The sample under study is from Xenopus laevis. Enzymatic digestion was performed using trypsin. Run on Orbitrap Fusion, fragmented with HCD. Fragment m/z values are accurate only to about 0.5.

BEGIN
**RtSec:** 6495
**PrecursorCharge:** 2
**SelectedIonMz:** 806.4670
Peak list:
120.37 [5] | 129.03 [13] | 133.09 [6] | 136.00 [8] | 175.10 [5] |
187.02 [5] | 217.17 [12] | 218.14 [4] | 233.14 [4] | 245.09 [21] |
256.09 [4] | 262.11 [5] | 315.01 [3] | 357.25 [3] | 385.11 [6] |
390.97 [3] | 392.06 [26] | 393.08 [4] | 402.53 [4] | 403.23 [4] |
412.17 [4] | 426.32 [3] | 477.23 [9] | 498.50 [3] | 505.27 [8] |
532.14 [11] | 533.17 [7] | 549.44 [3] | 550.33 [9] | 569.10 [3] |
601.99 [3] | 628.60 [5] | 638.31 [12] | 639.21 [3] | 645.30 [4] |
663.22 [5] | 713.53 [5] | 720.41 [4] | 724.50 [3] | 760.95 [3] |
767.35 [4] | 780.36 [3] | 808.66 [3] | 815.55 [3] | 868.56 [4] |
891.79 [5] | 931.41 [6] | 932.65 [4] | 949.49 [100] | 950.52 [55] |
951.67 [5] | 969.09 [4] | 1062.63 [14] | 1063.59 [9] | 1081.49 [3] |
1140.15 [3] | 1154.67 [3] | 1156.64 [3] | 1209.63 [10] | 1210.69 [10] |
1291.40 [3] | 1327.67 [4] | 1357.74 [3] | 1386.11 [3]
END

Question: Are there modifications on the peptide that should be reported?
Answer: None to report.

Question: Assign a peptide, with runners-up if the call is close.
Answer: SAPFFIPTLPGLVPR
Posterior probability: 0.99

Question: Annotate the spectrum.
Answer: y9 949.49, y9 13C 950.52, y10 1062.63, y6 638.31, b5-18 532.14, y11 1209.63, y11 13C 1210.69, y10 13C 1063.59, b5 550.33, b4-18 385.11, y9-18 931.41, b6 663.22, y1 175.10, b3 256.09, b4 403.23, b6-18 645.30, y6 13C 639.21

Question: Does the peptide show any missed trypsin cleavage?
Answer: Missed cleavages: none.

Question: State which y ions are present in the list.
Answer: y1, y6, y9, y10 and y11.